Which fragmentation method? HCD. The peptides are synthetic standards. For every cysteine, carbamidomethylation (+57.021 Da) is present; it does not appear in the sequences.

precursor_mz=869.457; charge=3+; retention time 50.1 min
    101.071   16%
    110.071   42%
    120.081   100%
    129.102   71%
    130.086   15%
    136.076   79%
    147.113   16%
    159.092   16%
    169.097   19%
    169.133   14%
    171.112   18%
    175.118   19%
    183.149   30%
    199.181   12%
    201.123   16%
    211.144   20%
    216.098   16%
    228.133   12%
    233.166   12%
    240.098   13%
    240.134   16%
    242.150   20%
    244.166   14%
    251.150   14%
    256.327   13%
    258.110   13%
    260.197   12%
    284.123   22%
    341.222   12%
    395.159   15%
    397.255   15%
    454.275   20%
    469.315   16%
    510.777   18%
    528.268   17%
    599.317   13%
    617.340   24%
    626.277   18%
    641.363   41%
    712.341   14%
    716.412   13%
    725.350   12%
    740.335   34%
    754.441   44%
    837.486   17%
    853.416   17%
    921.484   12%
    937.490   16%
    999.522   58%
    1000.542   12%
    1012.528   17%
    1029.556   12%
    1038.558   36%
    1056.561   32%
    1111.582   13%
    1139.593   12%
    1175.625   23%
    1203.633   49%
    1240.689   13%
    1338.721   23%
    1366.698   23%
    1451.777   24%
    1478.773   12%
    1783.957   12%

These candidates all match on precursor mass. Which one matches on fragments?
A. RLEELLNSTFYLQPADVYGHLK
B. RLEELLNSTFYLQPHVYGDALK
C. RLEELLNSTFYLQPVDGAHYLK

The answer is A. The number of matched b and y ions is 14 for A, 11 for B and 10 for C.

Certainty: very strong, 99%
Interpreted peaks: {"y1": 147.113, "y2": 260.197, "y3": 397.255, "y4": 454.275, "y5": 617.340, "y6": 716.412, "y9": 999.522, "y11": 1240.689, "b4": 528.268, "b5": 641.363, "b6": 754.441, "b9": 1056.561, "b10": 1203.633, "b11": 1366.698, "y1-H2O": 129.102, "y1-NH3": 130.086, "b9-H2O": 1038.558, "int. PA": 169.097, "int. LN": 228.133, "int. LQ": 242.150, "int. HL": 251.150, "int. PAD": 284.123, "immonium Q": 101.071, "immonium H": 110.071, "immonium F": 120.081, "immonium Y": 136.076}